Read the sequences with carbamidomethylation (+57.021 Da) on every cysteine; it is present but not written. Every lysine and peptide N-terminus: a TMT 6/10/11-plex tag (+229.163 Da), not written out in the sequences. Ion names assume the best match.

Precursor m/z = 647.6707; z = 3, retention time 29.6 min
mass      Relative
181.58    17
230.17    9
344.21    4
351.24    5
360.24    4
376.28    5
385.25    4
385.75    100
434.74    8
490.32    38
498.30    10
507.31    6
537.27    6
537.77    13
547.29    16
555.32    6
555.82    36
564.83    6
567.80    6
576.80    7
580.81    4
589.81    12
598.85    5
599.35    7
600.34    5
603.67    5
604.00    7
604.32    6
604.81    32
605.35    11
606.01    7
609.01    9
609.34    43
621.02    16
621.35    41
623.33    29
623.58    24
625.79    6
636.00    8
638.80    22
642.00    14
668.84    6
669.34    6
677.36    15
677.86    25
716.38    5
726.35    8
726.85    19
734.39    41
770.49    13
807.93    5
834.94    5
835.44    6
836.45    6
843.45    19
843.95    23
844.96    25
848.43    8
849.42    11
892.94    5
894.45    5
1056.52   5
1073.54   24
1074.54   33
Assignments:
  376.28 y1 +K
  490.32 y2 +N
  605.35 y3 +D
  734.39 y4 +E
  848.43 y5 +N
  1073.54 y7 +PQ
  537.27 y7(2+)
  344.21 b1 +N
  351.24 b2(2+) +K
  434.74 b3(2+) +S(ph)
  547.29 b5(2+) +PQ
  604.32 b6(2+) +N
  668.84 b7(2+) +E
  726.35 b8(2+) +D
  716.38 y4-H2O
  1056.52 y7-NH3
  770.49 b3-H3PO4
  385.75 b3-H3PO4(2+)
  498.30 b5-H3PO4(2+)
  555.32 b6-H3PO4(2+)
  677.36 b8-H3PO4(2+)
  642.00 precursor-NH3(3+)
  230.17 whole tag
  669.34 b7(2+) iso1
  1074.54 y7 iso1
Potential peptides:
1) NKS(ph)PQNEDNK (high)
Modifications: phosphorylation on S3; Chemical formula: C70[13C]12H137N19[15N]3O29P; Theoretical neutral mass: 1939.9973 Da; Precursor mass error: -3.6 ppm; Matched intensity: 43%; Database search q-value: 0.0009; Protein's organism: Plasmodium falciparum; Stretches of unproven order: P4-Q5

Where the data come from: The specimen is from Plasmodium falciparum 3D7. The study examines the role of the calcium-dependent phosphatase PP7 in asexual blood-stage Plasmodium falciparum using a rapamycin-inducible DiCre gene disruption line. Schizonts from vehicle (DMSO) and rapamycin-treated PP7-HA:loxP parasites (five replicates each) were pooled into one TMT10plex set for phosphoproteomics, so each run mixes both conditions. Experimental condition: strain: 3D7 DiCre PP7-HA:loxP; material: schizonts (saponin-lysed parasite pellet); medium: RPMI 1640 with Albumax II in human erythrocytes; extract: SMOAC phosphopeptide enrichment, basic reversed-phase fractionation; tmt channels: vehicle (DMSO) vs rapamycin-induced PP7 disruption, 5 each; fraction: fraction 4. Digestion of the proteins employed trypsin. MS instrument: Orbitrap Eclipse | fragmentation: CID.